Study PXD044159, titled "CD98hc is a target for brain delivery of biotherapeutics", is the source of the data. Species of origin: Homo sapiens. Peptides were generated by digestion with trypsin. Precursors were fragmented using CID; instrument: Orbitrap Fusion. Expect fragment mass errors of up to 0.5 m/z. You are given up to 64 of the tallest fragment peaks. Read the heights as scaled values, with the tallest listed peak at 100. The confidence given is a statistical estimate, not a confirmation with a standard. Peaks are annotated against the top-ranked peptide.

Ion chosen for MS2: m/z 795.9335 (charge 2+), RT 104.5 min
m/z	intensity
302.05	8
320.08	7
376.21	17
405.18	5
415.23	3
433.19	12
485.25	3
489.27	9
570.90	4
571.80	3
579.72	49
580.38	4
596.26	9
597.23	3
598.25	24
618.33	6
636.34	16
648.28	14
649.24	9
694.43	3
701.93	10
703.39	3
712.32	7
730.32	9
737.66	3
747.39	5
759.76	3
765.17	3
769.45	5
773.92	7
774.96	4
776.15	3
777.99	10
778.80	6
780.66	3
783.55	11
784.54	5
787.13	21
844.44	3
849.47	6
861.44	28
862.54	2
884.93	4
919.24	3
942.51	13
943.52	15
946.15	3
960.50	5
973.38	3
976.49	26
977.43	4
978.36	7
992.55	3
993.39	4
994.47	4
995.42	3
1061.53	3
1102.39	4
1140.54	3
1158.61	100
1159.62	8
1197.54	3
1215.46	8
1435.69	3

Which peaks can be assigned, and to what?
y(1) 376.21
y(2) 489.27
y(3) 618.33
y(4) 747.39
y(5) 861.44
y(6) 960.50
y(7) 1061.53
y(8) 1158.61
y(8)^2 579.72
y(9)^2 636.34
y(10)^2 701.93
b(3) 320.08
b(4) 433.19
b(7) 730.32
b(9) 973.38
b(10) 1102.39
b(11) 1215.46
y(6)-H2O 942.51
y(6)-NH3 943.52
y(8)-H2O 1140.54
b(3)-H2O 302.05
b(4)-H2O 415.23
b(7)-H2O 712.32
b(11)-H2O 1197.54
a(4) 405.18
p-H2O^2 787.13
y(5)+i 862.54
y(8)+i 1159.62

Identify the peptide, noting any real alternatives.
TSMLPTVNEELK[+229.1629], probability 0.99